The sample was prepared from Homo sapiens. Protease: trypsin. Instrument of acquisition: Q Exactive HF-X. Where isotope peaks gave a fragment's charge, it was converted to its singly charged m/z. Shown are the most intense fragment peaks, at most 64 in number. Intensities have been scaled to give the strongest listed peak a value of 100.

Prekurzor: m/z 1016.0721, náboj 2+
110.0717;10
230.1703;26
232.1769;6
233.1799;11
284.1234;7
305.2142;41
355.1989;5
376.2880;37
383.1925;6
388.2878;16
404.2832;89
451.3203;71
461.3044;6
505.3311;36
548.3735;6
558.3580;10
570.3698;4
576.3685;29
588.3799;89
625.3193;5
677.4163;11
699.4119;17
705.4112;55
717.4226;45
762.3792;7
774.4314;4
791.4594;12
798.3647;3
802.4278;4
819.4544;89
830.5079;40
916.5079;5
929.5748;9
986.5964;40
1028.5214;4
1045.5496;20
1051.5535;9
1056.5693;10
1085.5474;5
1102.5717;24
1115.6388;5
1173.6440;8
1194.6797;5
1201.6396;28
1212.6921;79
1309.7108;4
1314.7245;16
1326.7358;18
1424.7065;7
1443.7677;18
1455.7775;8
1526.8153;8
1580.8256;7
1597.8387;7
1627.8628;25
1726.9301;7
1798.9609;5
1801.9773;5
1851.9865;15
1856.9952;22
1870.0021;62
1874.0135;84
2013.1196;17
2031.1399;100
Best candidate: (+304.21)-VTAENPEGVIEHK(+304.21)
Match confidence: 99%
PTMs: a TMTpro tag on the N-terminus and a TMTpro tag on K13
Chemical formula: C77[13C]14H149N19[15N]4O28
Intensity explained: 78%
Source protein: Titin (TTN, Q8WZ42)
Measured neutral mass: 2030.130 Da
Annotation:
* 110.0717 = immonium H
* 284.1234 = internal PEG
* 305.2142 = intact tag
* 376.2880 = a1
* 383.1925 = internal PEGV
* 404.2832 = b1
* 451.3203 = y1
* 505.3311 = b2
* 548.3735 = a3
* 558.3580 = b3-18
* 570.3698 = y2-18
* 576.3685 = b3
* 588.3799 = y2
* 625.3193 = internal PEGVIE
* 677.4163 = a4
* 699.4119 = y3-18
* 705.4112 = b4
* 717.4226 = y3
* 791.4594 = a5
* 802.4278 = b5-17
* 819.4544 = b5
* 830.5079 = y4
* 916.5079 = b6
* 929.5748 = y5
* 986.5964 = y6
* 1028.5214 = b7-17
* 1045.5496 = b7
* 1085.5474 = b8-17
* 1102.5717 = b8
* 1115.6388 = y7
* 1173.6440 = a9
* 1194.6797 = y8-18
* 1201.6396 = b9
* 1212.6921 = y8
* 1309.7108 = y9-17
* 1314.7245 = b10
* 1326.7358 = y9
* 1443.7677 = b11
* 1455.7775 = y10
* 1526.8153 = y11
* 1580.8256 = b12
* 1627.8628 = y12
* 2031.1399 = prec